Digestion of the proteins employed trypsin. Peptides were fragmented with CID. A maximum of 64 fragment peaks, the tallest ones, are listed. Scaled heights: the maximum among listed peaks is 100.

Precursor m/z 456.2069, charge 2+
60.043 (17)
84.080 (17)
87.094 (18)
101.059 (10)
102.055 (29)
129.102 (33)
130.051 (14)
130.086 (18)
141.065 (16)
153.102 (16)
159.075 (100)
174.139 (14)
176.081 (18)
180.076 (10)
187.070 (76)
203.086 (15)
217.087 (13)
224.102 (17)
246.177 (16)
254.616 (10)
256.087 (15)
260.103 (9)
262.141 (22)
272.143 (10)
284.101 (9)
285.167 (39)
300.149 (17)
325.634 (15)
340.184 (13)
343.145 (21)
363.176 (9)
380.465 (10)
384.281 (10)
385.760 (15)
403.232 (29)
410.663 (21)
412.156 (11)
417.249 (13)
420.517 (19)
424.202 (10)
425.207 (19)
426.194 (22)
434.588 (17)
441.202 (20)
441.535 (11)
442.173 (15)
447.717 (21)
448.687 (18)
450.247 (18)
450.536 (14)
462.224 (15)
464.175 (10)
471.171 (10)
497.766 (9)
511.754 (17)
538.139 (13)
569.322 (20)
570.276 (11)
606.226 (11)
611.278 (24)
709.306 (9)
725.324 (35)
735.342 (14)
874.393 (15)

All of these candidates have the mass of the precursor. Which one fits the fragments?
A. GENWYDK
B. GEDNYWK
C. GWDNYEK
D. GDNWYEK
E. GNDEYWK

Candidate A.

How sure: 0.90
What each peak is: immonium K-NH3 84.080, immonium E 102.055, y1-H2O 129.102, y1-NH3 130.086, a2 159.075, b2 187.070, y2 262.141, y3 425.207, y4 611.278, y5 725.324